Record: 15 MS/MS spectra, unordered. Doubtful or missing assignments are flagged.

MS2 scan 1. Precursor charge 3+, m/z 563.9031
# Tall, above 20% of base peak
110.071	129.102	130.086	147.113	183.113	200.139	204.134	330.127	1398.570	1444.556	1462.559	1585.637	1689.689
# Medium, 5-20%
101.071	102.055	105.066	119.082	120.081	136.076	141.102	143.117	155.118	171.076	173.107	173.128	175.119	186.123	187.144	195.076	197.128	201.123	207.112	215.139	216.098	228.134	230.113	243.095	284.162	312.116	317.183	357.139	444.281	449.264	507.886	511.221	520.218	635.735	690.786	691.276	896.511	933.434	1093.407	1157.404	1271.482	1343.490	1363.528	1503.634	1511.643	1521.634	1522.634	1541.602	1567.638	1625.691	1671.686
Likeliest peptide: NLTEEM(ox)AAQDESIGK and a calcium ion in place of two protons (+37.947 Da), position not fixed by the fragments (confidence 40%)
Measured neutral mass: 1688.687 Da
Fragment matches: y1 147.113, y2 204.134, y13 1462.559, b2 228.134, b10 1157.404, y1-H2O 129.102, y1-NH3 130.086, y2-H2O 186.123, y13-CH4SO 1398.570, y13-H2O 1444.556, y14-CH4SO 1511.643, b10-CH4SO 1093.407, a2 200.139, precursor 1689.689, immonium Q 101.071, immonium E 102.055

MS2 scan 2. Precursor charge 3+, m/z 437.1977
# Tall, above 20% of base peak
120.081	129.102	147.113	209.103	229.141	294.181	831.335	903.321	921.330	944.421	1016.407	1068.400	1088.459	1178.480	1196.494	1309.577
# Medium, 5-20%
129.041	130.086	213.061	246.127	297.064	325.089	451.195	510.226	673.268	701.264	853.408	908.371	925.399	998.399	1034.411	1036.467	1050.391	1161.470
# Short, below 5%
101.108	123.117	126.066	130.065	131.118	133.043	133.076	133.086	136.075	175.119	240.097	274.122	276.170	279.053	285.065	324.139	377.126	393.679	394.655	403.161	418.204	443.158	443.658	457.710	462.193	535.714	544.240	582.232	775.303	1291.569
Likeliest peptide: IC(cam)LFELSDFK with a calcium ion in place of two protons (+37.947 Da); the site is not settled (confidence 90%)
Measured neutral mass: 1308.571 Da
Fragment matches: y1 147.113, y2 294.181, y7 2+ 462.193, y8 1036.467, y9 1196.494, b2 274.122, b5 701.264, b8 1016.407, y1-H2O 129.102, y1-NH3 130.086, y2-H2O 276.170, y8-NH3 2+ 510.226, y9-H2O 1178.480, b8-H2O 998.399, a2 246.127, a5 673.268, precursor 1309.577, immonium K 101.108, immonium F 120.081, immonium C(cam) 133.043

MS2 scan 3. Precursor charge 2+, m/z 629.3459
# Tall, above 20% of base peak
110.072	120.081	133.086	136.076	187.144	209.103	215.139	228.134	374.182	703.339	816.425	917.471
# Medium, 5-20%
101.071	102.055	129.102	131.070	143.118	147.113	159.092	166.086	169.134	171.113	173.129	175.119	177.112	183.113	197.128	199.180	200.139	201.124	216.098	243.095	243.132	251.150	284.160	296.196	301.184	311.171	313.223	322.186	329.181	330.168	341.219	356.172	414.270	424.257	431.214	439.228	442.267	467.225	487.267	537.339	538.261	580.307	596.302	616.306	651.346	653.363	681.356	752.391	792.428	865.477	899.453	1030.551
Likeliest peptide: GGLLTLSELHAF (confidence 99%)
Calculated monoisotopic mass: 1256.6765 Da
Precursor error: +0.6 ppm
Intensity explained: 70%
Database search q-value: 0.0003
Measured neutral mass: 1256.677 Da
Fragment matches: y1 166.086, y3 374.182, y4 487.267, y5 616.306, y6 703.339, y7 816.425, y8 917.471, y9 1030.551, b3 228.134, b4 341.219, b5 442.267, y3-H2O 356.172, y8-H2O 899.453, b5-H2O 424.257, b6-H2O 537.339, a3 200.139, a4 313.223, a5 414.270, int GL-CO 143.118, int GL 171.113, int LS-CO 173.129, int LS-H2O 183.113, int LT-CO 187.144, int LT-H2O 197.128, int LS 201.124, int HA 209.103, int LT 215.139, int EL 243.132, int LH 251.150, int LHA 322.186, int LSE 330.168, int TLSE 431.214, int SELH 467.225, immonium E 102.055, immonium H 110.072, immonium F 120.081

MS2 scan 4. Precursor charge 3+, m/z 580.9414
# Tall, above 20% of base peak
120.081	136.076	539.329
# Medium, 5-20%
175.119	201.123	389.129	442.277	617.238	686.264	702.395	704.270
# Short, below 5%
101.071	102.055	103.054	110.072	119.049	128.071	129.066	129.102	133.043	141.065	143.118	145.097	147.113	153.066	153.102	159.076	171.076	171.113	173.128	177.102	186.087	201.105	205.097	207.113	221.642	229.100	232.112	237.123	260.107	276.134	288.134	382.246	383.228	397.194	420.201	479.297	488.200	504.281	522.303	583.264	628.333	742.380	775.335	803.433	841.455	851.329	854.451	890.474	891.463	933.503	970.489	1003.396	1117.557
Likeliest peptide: PMC(cam)VESFSTYPPLGR (confidence 99%)
Calculated monoisotopic mass: 1739.8011 Da
Precursor error: +0.7 ppm
Intensity explained: 76%
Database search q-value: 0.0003
Measured neutral mass: 1739.802 Da
Fragment matches: y1 175.119, y4 442.277, y4 2+ 221.642, y5 539.329, y6 702.395, y7 803.433, y8 890.474, b2 229.100, b3 389.129, b4 488.200, b5 617.238, b6 704.270, b7 851.329, y5-NH3 522.303, b6-H2O 686.264, a2 201.105, int LG-CO 143.118, int LG 171.113, int C(cam)V-CO 232.112, int C(cam)V 260.107, immonium E 102.055, immonium F 120.081, immonium C(cam) 133.043, immonium Y 136.076

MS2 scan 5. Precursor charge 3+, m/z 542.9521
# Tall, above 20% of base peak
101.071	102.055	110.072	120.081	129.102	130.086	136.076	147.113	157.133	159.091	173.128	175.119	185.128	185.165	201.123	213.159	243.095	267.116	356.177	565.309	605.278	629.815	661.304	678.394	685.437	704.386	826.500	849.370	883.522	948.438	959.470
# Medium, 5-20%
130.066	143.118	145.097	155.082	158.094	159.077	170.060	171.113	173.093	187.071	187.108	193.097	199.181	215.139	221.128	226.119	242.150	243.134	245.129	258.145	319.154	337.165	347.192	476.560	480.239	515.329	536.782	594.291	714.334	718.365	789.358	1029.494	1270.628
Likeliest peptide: YGREDLDVIGVSFR via the M+1 peak (confidence 55%)
Measured neutral mass: 1625.834 Da (M+1 peak)
Fragment matches: y1 175.119, y5 565.309, y6 678.394, b7 849.370, b8 948.438, y1-NH3 158.094, a2 193.097, immonium E 102.055, immonium F 120.081, immonium Y 136.076

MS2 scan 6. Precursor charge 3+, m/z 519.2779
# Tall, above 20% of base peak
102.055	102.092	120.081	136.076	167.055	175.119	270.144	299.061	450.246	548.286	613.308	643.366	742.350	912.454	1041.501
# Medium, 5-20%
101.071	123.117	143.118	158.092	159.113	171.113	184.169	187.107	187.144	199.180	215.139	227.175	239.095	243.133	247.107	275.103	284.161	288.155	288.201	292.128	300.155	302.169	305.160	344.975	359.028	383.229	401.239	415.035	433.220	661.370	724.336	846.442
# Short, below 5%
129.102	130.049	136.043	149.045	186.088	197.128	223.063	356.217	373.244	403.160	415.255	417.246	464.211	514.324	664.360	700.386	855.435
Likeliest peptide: VSTLIEGLEYQFR via the M+1 peak (confidence 99%)
Calculated monoisotopic mass: 1553.8090 Da
Intensity explained: 73%
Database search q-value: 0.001
Measured neutral mass: 1554.812 Da (M+1 peak)
Fragment matches: y1 175.119, y3 450.246, y4 613.308, y5 742.350, y6 855.435, y7 912.454, y8 1041.501, b2 187.107, b3 288.155, b4 401.239, b5 514.324, b6 643.366, b7 700.386, y1-NH3 158.092, y2-NH3 305.160, y3-NH3 433.220, y5-H2O 724.336, b3-H2O 270.144, b4-H2O 383.229, a2 159.113, a4 373.244, int GL-CO 143.118, int GL 171.113, int TL-CO 187.144, int TL-H2O 197.128, int LI-CO 199.180, int TL 215.139, int LI 227.175, int IE 243.133, int STL-H2O 284.161, int YQ 292.128, int IEG 300.155, int STL 302.169, int LIE 356.217, int STLI 415.255, immonium Q 101.071, immonium E 102.055, immonium F 120.081, immonium Y 136.076

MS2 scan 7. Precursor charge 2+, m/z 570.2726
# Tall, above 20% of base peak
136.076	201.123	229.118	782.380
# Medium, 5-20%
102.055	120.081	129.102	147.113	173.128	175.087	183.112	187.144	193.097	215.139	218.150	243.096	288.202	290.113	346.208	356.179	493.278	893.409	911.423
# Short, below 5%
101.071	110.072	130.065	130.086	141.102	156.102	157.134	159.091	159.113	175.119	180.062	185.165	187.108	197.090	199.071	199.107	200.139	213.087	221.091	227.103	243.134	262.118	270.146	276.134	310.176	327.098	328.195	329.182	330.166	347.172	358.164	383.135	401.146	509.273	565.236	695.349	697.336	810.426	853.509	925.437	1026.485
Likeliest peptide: DLESW(ox)FQAK (confidence 75%)
Measured neutral mass: 1138.531 Da
Fragment matches: y1 147.113, y2 218.150, y3 346.208, y4 493.278, y5 695.349, y6 782.380, y7 911.423, b2 229.118, b3 358.164, y1-H2O 129.102, y1-NH3 130.086, y2-H2O 200.139, y3-H2O 328.195, y3-NH3 329.182, y7-H2O 893.409, a2 201.123, a3 330.166, int LE-CO 215.139, int LE 243.134, int SW(ox)-CO 262.118, int FQ 276.134, int SW(ox) 290.113, int FQA 347.172, int SW(ox)FQ 565.236, immonium Q 101.071, immonium E 102.055, immonium F 120.081, immonium W 159.091

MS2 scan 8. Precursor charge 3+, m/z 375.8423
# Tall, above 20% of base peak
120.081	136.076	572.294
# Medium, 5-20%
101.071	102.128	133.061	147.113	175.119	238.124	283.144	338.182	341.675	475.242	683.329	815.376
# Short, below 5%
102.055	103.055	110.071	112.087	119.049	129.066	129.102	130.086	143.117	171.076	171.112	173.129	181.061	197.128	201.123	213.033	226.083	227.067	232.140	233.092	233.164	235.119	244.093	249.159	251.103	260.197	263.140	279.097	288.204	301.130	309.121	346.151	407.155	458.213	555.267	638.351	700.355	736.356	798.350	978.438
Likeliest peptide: FYDQPHYR (confidence 99%)
Calculated monoisotopic mass: 1124.5039 Da
Precursor error: +1.0 ppm
Intensity explained: 79%
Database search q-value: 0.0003
Measured neutral mass: 1124.505 Da
Fragment matches: y1 175.119, y2 338.182, y3 475.242, y3 2+ 238.124, y4 572.294, y5 700.355, y6 815.376, y7 978.438, y3-NH3 458.213, y4-NH3 555.267, y5-NH3 683.329, y6-NH3 798.350, a2 283.144, int PH 235.119, int DQ 244.093, int YD-CO 251.103, int YD 279.097, int HY 301.130, int YDQ 407.155, immonium Q 101.071, immonium H 110.071, immonium R-NH3 112.087, immonium F 120.081, immonium Y 136.076

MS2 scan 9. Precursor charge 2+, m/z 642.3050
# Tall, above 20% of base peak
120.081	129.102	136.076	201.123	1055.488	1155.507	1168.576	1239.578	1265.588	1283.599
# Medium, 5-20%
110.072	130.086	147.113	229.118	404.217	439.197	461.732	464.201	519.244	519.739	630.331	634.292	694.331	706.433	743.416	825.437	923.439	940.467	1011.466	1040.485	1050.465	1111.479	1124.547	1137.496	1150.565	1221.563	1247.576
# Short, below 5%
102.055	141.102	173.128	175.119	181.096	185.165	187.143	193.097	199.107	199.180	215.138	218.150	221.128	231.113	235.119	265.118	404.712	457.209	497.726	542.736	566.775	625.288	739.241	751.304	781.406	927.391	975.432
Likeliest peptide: DIDDLELTLAK with a calcium ion in place of two protons (+37.947 Da); the site is not settled (confidence 30%); alternatively DIDDLEITLAK, carrying a calcium ion in place of two protons (+37.947 Da) at an undetermined site (confidence 30%); alternatively DLDDLEITLAK + a calcium ion in place of two protons (+37.947 Da) (site open) (confidence 30%)
Measured neutral mass: 1282.595 Da
Fragment matches (first sequence): y1 147.113, y2 218.150, y7 825.437, y8 940.467, y9 1055.488, y10 1168.576, b2 229.118, b6 739.241, b10 1137.496, y1-H2O 129.102, y1-NH3 130.086, y7-H2O 2+ 404.217, y7-NH3 2+ 404.712, y8-NH3 923.439, y8-H2O 2+ 461.732, y9-H2O 2+ 519.244, y9-NH3 2+ 519.739, y10-H2O 1150.565, a2 201.123, precursor 1283.599

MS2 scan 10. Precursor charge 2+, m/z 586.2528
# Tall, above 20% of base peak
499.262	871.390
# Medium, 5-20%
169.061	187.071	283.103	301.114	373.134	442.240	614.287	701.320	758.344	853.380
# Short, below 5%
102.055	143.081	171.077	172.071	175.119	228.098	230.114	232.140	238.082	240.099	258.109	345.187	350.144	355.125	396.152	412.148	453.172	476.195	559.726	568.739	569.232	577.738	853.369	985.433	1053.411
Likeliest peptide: EGNP(ox)GSDGPP(ox)GR (confidence 75%)
Measured neutral mass: 1170.491 Da
Fragment matches: y1 175.119, y2 232.140, y3 345.187, y4 442.240, y5 499.262, y6 614.287, y7 701.320, y8 758.344, y9 871.390, y10 985.433, b2 187.071, b3 301.114, y9-H2O 853.380, b2-H2O 169.061, b3-H2O 283.103, b4-H2O 396.152, b5-H2O 453.172, a1 102.055, precursor-NH3 2+ 577.738, int P(ox)G-CO 143.081, int P(ox)G 171.077, int GN 172.071, int NP(ox) 228.098, int P(ox)GS-H2O 240.099, int P(ox)GS 258.109, int P(ox)GSD 373.134

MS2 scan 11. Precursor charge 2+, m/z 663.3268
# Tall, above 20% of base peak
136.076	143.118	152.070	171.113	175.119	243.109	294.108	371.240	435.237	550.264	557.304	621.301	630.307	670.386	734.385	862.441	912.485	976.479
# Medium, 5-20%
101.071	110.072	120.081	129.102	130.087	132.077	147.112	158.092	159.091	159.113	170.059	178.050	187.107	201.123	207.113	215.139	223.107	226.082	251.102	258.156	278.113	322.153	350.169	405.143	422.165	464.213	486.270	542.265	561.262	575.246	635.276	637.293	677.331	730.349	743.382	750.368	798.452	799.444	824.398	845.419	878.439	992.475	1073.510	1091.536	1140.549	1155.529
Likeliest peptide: VAYNQIADIM(diox)R (confidence 85%)
Calculated monoisotopic mass: 1324.6445 Da
Precursor error: -4.1 ppm
Intensity explained: 25%
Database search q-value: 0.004
Measured neutral mass: 1324.639 Da
Fragment matches: y1 175.119, y5 637.293, y6 750.368, y7 878.439, y8 992.475, y9 1155.529, b2 171.113, y1-NH3 158.092, b7-NH3 743.382, a2 143.118, immonium Q 101.071, immonium Y 136.076

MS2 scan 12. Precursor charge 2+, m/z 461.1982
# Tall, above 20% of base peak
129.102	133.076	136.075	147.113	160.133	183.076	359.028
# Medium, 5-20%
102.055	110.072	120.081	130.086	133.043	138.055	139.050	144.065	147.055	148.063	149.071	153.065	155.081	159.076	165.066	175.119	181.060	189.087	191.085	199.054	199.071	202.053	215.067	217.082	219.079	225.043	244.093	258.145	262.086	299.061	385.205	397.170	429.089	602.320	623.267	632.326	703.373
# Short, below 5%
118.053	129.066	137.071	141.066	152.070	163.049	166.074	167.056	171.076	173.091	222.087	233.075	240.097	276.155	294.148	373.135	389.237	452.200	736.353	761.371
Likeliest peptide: C(cam)EDQLEK (confidence 80%)
Measured neutral mass: 920.382 Da
Fragment matches: y1 147.113, y2 276.155, y3 389.237, y5 632.326, y6 761.371, y1-H2O 129.102, y1-NH3 130.086, y2-H2O 258.145, a1 133.043, a2 262.086, precursor-H2O 2+ 452.200, immonium E 102.055

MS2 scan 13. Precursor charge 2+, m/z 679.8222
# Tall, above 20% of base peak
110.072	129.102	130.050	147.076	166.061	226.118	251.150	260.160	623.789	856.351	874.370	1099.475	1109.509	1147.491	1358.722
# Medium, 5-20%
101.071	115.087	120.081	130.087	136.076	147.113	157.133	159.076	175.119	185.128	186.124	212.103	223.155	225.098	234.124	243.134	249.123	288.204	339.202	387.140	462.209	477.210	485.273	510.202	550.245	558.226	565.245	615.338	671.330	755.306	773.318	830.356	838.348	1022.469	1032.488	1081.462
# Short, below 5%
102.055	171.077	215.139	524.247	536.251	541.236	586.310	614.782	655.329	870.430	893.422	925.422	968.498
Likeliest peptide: EFGSHSQTPQIQ (confidence 55%)
Measured neutral mass: 1357.630 Da
Fragment matches: y1 147.076, y2 260.160, y4 485.273, y5 586.310, b5 558.226, b7 773.318, b8 874.370, b10 1099.475, b10 2+ 550.245, y1-NH3 130.050, y2-NH3 243.134, b7-H2O 755.306, b8-H2O 856.351, b9-H2O 2+ 477.210, b10-H2O 1081.462, b10-H2O 2+ 541.236, a1 102.055, a2 249.123, int SH 225.098, int PQ 226.118, int PQI 339.202, immonium Q 101.071, immonium H 110.072, immonium F 120.081

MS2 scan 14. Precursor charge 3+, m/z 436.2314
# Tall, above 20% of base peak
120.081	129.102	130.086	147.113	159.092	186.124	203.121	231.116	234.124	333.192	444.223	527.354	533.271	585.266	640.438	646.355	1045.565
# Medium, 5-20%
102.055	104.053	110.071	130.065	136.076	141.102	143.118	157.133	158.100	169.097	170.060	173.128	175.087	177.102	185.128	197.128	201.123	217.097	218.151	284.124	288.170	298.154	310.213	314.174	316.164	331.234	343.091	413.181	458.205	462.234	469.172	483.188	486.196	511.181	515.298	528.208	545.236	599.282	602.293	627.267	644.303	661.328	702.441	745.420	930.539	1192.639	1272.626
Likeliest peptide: NFDK(cam)VLAEWK (confidence 75%)
Measured neutral mass: 1305.672 Da
Fragment matches: y1 147.113, y2 333.192, y3 462.234, y4 533.271, y5 646.355, y6 745.420, y7 930.539, y8 1045.565, y9 1192.639, b5 661.328, y1-H2O 129.102, y1-NH3 130.086, y2-NH3 316.164, y3-H2O 444.223, b4-NH3 545.236, b5-NH3 644.303, a2 234.124, int LA-CO 157.133, int LA 185.128, immonium E 102.055, immonium F 120.081, immonium W 159.092

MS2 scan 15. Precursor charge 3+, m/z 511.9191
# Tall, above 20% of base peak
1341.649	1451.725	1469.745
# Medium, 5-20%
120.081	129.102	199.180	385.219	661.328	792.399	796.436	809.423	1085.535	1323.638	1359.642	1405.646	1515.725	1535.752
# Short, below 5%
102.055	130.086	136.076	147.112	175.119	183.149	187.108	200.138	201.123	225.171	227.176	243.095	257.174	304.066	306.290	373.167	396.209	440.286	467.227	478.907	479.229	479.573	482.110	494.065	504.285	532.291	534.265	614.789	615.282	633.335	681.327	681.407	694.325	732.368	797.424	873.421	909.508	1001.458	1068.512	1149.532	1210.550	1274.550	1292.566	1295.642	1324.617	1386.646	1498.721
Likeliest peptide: no peptide assigned
Measured neutral mass: 1532.735 Da

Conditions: The sample is from Danio rerio. The digest was prepared with trypsin. Mass spectrometer: Q Exactive. Processing: isotope clusters collapsed and converted to charge 1; other peaks left as measured.